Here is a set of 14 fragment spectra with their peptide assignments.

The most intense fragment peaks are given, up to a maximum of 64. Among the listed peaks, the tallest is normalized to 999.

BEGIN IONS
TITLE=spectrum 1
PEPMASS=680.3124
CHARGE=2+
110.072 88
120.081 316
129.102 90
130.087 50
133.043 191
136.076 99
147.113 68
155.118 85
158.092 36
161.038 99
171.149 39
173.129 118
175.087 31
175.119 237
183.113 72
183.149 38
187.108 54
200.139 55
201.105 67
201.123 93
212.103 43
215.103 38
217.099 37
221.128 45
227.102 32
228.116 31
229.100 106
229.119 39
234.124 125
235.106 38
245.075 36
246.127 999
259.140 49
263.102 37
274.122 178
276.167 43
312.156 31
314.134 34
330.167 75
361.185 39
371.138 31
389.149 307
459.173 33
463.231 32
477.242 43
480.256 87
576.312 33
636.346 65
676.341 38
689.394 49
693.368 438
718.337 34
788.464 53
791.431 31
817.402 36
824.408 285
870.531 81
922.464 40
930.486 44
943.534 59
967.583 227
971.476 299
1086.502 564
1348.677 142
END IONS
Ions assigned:
mz,ion
175.119,y1
276.167,y2
480.256,y4
636.346,y6
693.368,y7
824.408,y8
971.476,y9
1086.502,y10
274.122,b2
389.149,b3
158.092,y1-NH3
259.140,y2-NH3
463.231,y4-NH3
676.341,y7-NH3
371.138,b3-H2O
133.043,a1
246.127,a2
201.123,int. ID-CO
229.119,int. ID
235.106,int. DF-CO
263.102,int. DF
361.185,int. GVGF
120.081,immonium F
Putative peptide: C[+57.0215]IDFMGGVGFTR 0.99
PTMs: carbamidomethylation on C1 | Precursor neutral mass: 1358.610 Da | Residues whose order the peaks leave open: C1-I2, G7-V8, G9-F10

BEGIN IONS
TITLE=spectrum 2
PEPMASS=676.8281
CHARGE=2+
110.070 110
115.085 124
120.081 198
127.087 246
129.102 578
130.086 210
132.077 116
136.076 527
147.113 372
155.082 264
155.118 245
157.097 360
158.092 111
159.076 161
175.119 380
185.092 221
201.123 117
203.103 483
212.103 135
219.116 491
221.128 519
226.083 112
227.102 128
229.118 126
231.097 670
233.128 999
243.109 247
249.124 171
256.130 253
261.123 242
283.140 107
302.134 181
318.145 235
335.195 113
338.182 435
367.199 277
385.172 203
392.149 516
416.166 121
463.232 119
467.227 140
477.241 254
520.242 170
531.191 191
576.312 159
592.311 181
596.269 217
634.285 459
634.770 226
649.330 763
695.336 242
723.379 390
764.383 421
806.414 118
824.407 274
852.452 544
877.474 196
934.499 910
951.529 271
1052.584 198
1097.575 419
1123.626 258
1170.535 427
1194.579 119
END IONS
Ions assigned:
mz,ion
147.113,y1
367.199,y3
592.311,y5
649.330,y6
1194.579,y11
159.076,b2
256.130,b3
129.102,y1-H2O
130.086,y1-NH3
136.076,immonium Y
Putative peptide: TGPYGLDGPQGYK 0.99
PTMs: none | Precursor neutral mass: 1351.642 Da | Residues whose order the peaks leave open: T1-G2, Y4-D7, P9-Q10, G11-Y12

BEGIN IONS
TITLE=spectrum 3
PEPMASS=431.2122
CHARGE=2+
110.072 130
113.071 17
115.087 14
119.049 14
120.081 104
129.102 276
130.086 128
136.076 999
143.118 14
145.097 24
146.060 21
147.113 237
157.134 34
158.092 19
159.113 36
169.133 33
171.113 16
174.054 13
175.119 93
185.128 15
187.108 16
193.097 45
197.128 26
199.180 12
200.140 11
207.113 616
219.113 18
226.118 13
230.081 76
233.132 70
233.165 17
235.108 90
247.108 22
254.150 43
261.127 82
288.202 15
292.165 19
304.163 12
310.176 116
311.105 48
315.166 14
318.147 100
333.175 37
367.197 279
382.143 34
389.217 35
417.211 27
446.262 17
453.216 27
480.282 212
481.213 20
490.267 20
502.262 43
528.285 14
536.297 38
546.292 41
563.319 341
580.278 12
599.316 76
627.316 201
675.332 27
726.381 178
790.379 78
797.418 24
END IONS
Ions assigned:
mz,ion
147.113,y1
310.176,y2
367.197,y3
480.282,y4
627.316,y5
790.379,y6
235.108,b2
382.143,b3
129.102,y1-H2O
130.086,y1-NH3
292.165,y2-H2O
563.319,y5-CH4SO
726.381,y6-CH4SO
318.147,b3-CH4SO
207.113,a2
143.118,int. IG-CO
171.113,int. IG
233.132,int. M[+15.9949]I-CO
261.127,int. M[+15.9949]I
311.105,int. YM[+15.9949]
481.213,int. YM[+15.9949]IG
136.076,immonium Y
Putative peptide: AYM[+15.9949]IGYK 0.99
PTMs: oxidation on M3 | Precursor neutral mass: 860.410 Da | Residues whose order the peaks leave open: none

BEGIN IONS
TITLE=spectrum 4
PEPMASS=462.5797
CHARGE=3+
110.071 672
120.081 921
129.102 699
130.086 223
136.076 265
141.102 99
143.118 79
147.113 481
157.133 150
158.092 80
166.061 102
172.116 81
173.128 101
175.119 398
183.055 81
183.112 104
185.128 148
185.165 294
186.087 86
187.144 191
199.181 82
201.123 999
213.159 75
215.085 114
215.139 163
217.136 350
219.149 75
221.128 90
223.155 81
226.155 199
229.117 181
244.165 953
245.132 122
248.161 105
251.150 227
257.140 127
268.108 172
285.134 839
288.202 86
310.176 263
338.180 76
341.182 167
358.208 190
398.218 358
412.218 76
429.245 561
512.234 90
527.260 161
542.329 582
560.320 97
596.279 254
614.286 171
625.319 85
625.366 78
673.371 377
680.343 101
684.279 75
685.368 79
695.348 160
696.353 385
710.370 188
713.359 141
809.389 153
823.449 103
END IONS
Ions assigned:
mz,ion
147.113,y1
244.165,y2
358.208,y3
429.245,y4
542.329,y5
673.371,y6
285.134,b2
398.218,b3
527.260,b4
713.359,b6
129.102,y1-H2O
130.086,y1-NH3
226.155,y2-H2O
341.182,y3-NH3
412.218,y4-NH3
596.279,b5-H2O
695.348,b6-H2O
257.140,a2
685.368,a6
157.133,int. IA-CO
158.092,int. AN-CO
185.128,int. IA
186.087,int. AN
217.136,int. MI-CO
223.155,int. HL-CO
245.132,int. MI
251.150,int. HL
110.071,immonium H
120.081,immonium F
Putative peptide: FHLESVMIANPK 0.99
PTMs: none | Precursor neutral mass: 1384.717 Da | Residues whose order the peaks leave open: F1-H2, S5-V6

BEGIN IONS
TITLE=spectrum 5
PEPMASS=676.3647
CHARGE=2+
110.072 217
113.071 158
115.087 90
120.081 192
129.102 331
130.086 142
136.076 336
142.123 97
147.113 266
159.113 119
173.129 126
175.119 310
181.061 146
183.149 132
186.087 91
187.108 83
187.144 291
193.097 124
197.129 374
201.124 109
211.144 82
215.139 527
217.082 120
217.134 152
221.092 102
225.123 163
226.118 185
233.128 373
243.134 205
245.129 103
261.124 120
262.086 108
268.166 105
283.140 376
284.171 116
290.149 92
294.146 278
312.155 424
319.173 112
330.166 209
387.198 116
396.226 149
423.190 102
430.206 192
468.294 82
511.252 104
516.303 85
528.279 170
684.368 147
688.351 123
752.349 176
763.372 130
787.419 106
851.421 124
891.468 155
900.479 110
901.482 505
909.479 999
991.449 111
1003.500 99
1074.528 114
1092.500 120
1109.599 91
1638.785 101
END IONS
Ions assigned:
mz,ion
147.113,y1
284.171,y2
468.294,y4
684.368,y6
909.479,y8
1109.599,y10
243.134,b2
330.166,b3
129.102,y1-H2O
130.086,y1-NH3
891.468,y8-H2O
225.123,b2-H2O
312.155,b3-H2O
215.139,a2
110.072,immonium H
Putative peptide: ELSLPQTDLAHK 0.99
PTMs: none | Precursor neutral mass: 1350.715 Da | Residues whose order the peaks leave open: E1-L2, P5-Q6, T7-D8, L9-A10

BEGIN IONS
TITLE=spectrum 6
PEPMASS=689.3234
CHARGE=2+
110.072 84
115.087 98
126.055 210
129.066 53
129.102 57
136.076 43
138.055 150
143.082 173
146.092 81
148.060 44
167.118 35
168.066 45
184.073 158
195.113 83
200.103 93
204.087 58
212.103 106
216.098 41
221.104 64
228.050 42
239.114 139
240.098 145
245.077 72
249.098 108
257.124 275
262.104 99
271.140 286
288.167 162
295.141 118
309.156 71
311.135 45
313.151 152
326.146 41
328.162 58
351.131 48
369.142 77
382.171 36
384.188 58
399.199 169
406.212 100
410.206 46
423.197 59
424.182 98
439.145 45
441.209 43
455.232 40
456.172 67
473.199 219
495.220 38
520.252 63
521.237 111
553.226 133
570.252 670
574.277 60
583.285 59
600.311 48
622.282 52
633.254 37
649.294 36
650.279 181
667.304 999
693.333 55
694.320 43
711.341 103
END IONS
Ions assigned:
mz,ion
148.060,y1
262.104,y2
473.199,y4
570.252,y5
667.304,y6
143.082,b2
271.140,b3
399.199,b4
583.285,b6
711.341,b7
245.077,y2-NH3
456.172,y4-NH3
553.226,y5-NH3
649.294,y6-H2O
650.279,y6-NH3
382.171,b4-NH3
693.333,b7-H2O
694.320,b7-NH3
115.087,a2
167.118,int. PP-CO
195.113,int. PP
200.103,int. AQ
212.103,int. PN
216.098,int. SQ
257.124,int. QQ
295.141,int. QPS-H2O
309.156,int. PPN
313.151,int. QPS
326.146,int. PNN
328.162,int. AQQ
410.206,int. PSQP
423.197,int. PPNN
441.209,int. QQPS
520.252,int. PPPNN
Putative peptide: AAQQPSQPPPNNE 0.99
PTMs: none | Precursor neutral mass: 1376.632 Da | Residues whose order the peaks leave open: P5-S6, P10-N11

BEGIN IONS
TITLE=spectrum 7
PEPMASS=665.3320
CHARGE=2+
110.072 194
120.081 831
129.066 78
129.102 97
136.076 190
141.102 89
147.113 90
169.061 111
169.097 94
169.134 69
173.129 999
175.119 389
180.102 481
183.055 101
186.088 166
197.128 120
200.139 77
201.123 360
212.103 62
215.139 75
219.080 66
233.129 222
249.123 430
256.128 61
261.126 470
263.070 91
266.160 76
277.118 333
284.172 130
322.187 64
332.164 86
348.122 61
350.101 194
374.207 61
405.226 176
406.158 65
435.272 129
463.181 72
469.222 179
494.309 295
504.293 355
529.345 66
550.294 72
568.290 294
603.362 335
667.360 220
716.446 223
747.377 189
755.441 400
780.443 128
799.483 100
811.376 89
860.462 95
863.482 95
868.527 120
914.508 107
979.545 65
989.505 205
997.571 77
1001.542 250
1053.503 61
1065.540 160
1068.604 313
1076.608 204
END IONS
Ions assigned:
mz,ion
175.119,y1
469.222,y3
568.290,y4
667.360,y5
780.443,y6
201.123,b2
405.226,y3-CH4SO
504.293,y4-CH4SO
603.362,y5-CH4SO
716.446,y6-CH4SO
863.482,y7-CH4SO
1065.540,y9-CH4SO
173.129,a2
350.101,int. SDM[+15.9949]
120.081,immonium F
Putative peptide: SLSDM[+15.9949]LVVFM[+15.9949]R 0.99
PTMs: oxidation on M5 and oxidation on M10 | Precursor neutral mass: 1328.649 Da | Residues whose order the peaks leave open: S1-L2, S3-M5, F9-M10

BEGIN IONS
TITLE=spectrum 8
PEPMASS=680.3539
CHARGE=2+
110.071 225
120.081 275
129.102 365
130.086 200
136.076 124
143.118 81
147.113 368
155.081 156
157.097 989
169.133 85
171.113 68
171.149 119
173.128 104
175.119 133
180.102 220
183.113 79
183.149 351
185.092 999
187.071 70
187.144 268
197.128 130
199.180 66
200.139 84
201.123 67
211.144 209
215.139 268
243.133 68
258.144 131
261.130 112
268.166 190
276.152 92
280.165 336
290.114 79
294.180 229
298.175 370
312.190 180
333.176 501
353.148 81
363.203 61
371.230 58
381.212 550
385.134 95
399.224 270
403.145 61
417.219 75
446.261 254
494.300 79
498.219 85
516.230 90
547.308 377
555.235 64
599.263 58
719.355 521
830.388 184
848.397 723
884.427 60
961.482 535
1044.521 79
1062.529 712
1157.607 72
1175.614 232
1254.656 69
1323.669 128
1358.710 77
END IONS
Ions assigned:
mz,ion
147.113,y1
276.152,y2
333.176,y3
446.261,y4
547.308,y5
719.355,y7
848.397,y8
961.482,y9
1062.529,y10
1175.614,y11
185.092,b2
298.175,b3
399.224,b4
129.102,y1-H2O
130.086,y1-NH3
258.144,y2-H2O
830.388,y8-H2O
1044.521,y10-H2O
1157.607,y11-H2O
1254.656,y12-H2O
280.165,b3-H2O
381.212,b4-H2O
494.300,b5-H2O
157.097,a2
371.230,a4
143.118,int. LG-CO
171.113,int. LG
183.149,int. PL-CO
187.071,int. EG
187.144,int. LT-CO
197.128,int. LT-H2O
211.144,int. PL
215.139,int. LT
243.133,int. IE
294.180,int. PLT-H2O
312.190,int. PLT
403.145,int. EGDT
Putative peptide: SPLTIEGDTLGEK 0.99
PTMs: none | Precursor neutral mass: 1358.693 Da | Residues whose order the peaks leave open: S1-P2, G7-D8

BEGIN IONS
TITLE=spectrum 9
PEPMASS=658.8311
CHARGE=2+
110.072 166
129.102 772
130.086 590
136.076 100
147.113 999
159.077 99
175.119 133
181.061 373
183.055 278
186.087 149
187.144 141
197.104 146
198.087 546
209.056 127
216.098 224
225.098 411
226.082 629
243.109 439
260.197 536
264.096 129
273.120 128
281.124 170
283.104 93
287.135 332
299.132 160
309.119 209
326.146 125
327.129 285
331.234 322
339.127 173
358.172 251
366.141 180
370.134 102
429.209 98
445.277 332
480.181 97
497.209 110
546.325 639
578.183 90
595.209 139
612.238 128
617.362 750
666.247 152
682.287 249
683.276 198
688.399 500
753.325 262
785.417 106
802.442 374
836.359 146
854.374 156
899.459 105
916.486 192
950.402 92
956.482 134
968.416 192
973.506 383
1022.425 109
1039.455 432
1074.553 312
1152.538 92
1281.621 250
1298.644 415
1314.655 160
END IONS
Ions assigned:
mz,ion
147.113,y1
260.197,y2
331.234,y3
445.277,y4
546.325,y5
617.362,y6
688.399,y7
802.442,y8
916.486,y9
973.506,y10
1074.553,y11
243.109,b2
129.102,y1-H2O
130.086,y1-NH3
785.417,y8-NH3
899.459,y9-NH3
956.482,y10-NH3
225.098,b2-H2O
226.082,b2-NH3
326.146,b3-H2O
327.129,b3-NH3
497.209,b5-H2O
612.238,b6-NH3
682.287,b7-H2O
683.276,b7-NH3
753.325,b8-H2O
854.374,b9-H2O
968.416,b10-H2O
1039.455,b11-H2O
1152.538,b12-H2O
159.077,int. TG
186.087,int. NA
198.087,int. NT-H2O
216.098,int. NT
273.120,int. NTG
287.135,int. ATN
358.172,int. NAAT
Putative peptide: QNTGNNAATNALK 0.99
PTMs: none | Precursor neutral mass: 1315.648 Da | Residues whose order the peaks leave open: Q1-N2

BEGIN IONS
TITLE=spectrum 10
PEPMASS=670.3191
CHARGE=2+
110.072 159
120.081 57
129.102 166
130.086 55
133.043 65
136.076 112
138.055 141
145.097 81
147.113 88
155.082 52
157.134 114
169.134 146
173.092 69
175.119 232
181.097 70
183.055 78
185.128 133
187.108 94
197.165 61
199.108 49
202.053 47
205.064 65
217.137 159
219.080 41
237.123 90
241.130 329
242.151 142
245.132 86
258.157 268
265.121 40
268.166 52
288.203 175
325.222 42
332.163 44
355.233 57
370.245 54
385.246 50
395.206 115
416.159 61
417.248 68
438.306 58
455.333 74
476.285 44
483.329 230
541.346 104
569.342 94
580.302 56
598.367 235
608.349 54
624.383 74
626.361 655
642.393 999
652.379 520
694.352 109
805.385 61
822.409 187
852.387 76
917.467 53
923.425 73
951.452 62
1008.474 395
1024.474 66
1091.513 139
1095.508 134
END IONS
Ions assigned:
mz,ion
175.119,y1
288.203,y2
417.248,y3
694.352,y5
822.409,y6
951.452,y7
1008.474,y8
185.128,b2
332.163,b3
805.385,y6-NH3
1091.513,y9-CH4SO
268.166,b3-CH4SO
157.134,a2
136.076,immonium Y
Putative peptide: LAM[+15.9949]GEQNYELR 0.99
PTMs: oxidation on M3 | Precursor neutral mass: 1338.624 Da | Residues whose order the peaks leave open: L1-A2, N7-Y8

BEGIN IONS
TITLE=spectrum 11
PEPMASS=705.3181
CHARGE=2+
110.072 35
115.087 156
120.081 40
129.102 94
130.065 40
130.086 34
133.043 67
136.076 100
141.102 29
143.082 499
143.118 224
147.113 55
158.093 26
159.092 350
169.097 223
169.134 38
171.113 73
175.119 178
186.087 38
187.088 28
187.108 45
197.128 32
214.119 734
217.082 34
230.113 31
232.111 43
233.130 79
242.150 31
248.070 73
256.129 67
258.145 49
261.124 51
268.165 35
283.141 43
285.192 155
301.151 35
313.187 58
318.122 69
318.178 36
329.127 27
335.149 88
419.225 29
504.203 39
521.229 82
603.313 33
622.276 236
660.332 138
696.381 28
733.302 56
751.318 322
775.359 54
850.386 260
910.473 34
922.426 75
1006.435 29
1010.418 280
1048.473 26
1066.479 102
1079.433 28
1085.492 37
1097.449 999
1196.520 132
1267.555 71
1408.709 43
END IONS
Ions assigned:
mz,ion
175.119,y1
335.149,y2
521.229,y3
622.276,y4
751.318,y5
850.386,y6
1010.418,y7
1097.449,y8
1196.520,y9
1267.555,y10
143.082,b2
214.119,b3
313.187,b4
158.093,y1-NH3
318.122,y2-NH3
504.203,y3-NH3
733.302,y5-H2O
1079.433,y8-H2O
115.087,a2
285.192,a4
143.118,int. AV-CO
169.097,int. VS-H2O
171.113,int. AV
187.108,int. VS
242.150,int. AAV
248.070,int. SC[+57.0215]
258.145,int. AVS
133.043,immonium C(cam)
159.092,immonium W
Putative peptide: AAAVSC[+57.0215]VETWC[+57.0215]R 0.99
PTMs: carbamidomethylation on C6 and carbamidomethylation on C11 | Precursor neutral mass: 1408.622 Da | Residues whose order the peaks leave open: none

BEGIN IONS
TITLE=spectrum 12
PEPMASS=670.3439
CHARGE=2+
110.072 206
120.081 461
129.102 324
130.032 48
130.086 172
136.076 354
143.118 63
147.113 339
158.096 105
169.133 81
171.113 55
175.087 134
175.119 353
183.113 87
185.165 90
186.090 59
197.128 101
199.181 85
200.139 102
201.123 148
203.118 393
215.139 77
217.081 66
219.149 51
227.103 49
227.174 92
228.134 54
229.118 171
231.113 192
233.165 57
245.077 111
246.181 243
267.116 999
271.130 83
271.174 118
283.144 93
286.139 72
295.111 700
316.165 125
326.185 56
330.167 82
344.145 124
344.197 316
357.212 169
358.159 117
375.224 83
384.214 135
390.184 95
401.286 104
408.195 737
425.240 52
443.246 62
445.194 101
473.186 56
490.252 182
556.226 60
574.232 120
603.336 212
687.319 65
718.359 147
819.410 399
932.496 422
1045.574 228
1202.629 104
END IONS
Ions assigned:
mz,ion
147.113,y1
246.181,y2
375.224,y3
490.252,y4
603.336,y5
718.359,y6
819.410,y7
932.496,y8
1045.574,y9
295.111,b2
408.195,b3
129.102,y1-H2O
130.086,y1-NH3
357.212,y3-H2O
231.113,b2-CH4SO
344.197,b3-CH4SO
390.184,b3-H2O
267.116,a2
197.128,int. LT-H2O
199.181,int. LL-CO
201.123,int. DL-CO
215.139,int. LT
217.081,int. TD
227.174,int. LL
229.118,int. DL
245.077,int. DE
330.167,int. LTD
344.145,int. DLD
358.159,int. LDE
445.194,int. TDLD
473.186,int. DLDE
120.081,immonium F
Putative peptide: M[+15.9949]FLLTDLDEVK 0.99
PTMs: oxidation on M1 | Precursor neutral mass: 1338.673 Da | Residues whose order the peaks leave open: M1-F2

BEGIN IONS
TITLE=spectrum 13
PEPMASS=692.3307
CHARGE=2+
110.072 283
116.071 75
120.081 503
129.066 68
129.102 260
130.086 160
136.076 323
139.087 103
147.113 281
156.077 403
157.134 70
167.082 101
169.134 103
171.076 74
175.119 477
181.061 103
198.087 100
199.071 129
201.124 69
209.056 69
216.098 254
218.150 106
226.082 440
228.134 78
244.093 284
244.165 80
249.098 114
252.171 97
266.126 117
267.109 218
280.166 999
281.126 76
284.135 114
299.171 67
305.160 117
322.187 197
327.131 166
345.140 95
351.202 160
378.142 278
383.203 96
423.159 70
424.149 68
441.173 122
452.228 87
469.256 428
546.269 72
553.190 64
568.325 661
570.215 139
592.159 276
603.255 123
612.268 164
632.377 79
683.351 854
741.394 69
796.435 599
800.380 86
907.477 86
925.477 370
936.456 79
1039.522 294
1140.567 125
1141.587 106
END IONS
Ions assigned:
mz,ion
175.119,y1
322.187,y2
469.256,y3
568.325,y4
683.351,y5
796.435,y6
925.477,y7
1039.522,y8
1140.567,y9
244.093,b2
345.140,b3
305.160,y2-NH3
452.228,y3-NH3
226.082,b2-H2O
327.131,b3-H2O
441.173,b4-H2O
570.215,b5-H2O
216.098,a2
120.081,immonium F
Putative peptide: ENTNEIDVFFR 0.99
PTMs: none | Precursor neutral mass: 1382.647 Da | Residues whose order the peaks leave open: E1-N2

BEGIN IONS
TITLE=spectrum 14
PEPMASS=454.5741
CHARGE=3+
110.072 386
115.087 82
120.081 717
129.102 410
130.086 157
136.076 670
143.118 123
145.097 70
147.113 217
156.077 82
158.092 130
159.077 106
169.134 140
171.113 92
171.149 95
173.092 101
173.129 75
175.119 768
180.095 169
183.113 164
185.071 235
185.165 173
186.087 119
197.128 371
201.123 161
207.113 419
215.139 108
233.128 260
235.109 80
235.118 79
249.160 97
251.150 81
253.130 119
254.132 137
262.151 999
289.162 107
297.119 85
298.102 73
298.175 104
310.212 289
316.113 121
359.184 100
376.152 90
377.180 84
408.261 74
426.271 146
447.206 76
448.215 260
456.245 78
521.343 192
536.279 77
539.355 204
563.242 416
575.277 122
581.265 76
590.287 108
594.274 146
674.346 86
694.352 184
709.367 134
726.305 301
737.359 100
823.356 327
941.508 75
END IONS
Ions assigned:
mz,ion
175.119,y1
262.151,y2
377.180,y3
448.215,y4
563.242,y5
726.305,y6
823.356,y7
426.271,b4
539.355,b5
158.092,y1-NH3
408.261,b4-H2O
521.343,b5-H2O
298.175,int. TPV
310.212,int. PVL
376.152,int. PYD
136.076,immonium Y
Putative peptide: KTPVLPYDADSR 0.99
PTMs: none | Precursor neutral mass: 1360.700 Da | Residues whose order the peaks leave open: K1-V4

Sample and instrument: The study's record names Spodoptera frugiperda and Trichoplusia ni. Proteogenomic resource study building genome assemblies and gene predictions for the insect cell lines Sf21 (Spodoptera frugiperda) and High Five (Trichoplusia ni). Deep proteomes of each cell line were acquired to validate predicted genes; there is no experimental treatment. Proteolysis: trypsin. Multiply charged fragments may be listed at their singly charged m/z, since the data were charge-deconvoluted.